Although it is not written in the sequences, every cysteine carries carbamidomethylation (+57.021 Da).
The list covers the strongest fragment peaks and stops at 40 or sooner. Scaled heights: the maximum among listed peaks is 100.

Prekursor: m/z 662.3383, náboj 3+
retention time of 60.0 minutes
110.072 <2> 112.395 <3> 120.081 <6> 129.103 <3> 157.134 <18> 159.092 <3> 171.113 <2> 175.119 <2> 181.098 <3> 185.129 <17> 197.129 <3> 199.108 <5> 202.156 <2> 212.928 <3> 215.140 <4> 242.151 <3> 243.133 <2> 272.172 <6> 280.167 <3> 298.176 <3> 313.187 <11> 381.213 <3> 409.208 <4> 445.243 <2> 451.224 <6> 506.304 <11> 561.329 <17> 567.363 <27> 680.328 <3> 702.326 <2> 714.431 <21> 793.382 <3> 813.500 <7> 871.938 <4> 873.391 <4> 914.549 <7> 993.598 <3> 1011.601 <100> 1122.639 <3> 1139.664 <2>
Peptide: no reliable match
Observed mass: 1983.993 Da

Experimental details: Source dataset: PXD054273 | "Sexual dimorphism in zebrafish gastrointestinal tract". The specimen is from Danio rerio. Sample conditions: material: gastrointestinal tract. Protease used: trypsin. Acquired on Q Exactive HF with HCD.